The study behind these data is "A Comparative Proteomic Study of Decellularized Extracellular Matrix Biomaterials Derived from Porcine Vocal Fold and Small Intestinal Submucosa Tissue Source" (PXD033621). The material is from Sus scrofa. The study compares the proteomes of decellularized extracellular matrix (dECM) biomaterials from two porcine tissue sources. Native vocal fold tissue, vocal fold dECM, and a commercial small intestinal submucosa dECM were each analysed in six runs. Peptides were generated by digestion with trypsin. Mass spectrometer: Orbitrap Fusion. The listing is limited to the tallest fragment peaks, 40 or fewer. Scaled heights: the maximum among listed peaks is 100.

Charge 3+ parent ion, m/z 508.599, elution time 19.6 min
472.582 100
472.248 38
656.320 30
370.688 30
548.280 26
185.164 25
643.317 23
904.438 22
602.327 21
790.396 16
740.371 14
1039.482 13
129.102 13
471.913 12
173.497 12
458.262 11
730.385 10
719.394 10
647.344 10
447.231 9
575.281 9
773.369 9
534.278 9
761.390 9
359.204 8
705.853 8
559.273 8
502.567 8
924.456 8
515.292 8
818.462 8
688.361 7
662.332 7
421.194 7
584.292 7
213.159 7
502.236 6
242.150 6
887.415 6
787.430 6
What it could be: {"IVSGKDYNVTANSR": "99%"}
Modified residues: none; Calculated monoisotopic mass: 1522.7740 Da; Explained intensity: 26%; Cleavages seen: 9 of 13; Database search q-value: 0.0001; Precursor neutral mass: 1522.775 Da
Annotation: a2 at 185.164 | b2 at 213.159 | y4 at 447.231 | y5 at 548.280 | y10++ at 584.292 | y6 at 647.344 | y12++ at 656.320 | y13++ at 705.853 | y7 at 761.390 | y8 at 924.456 | y9 at 1039.482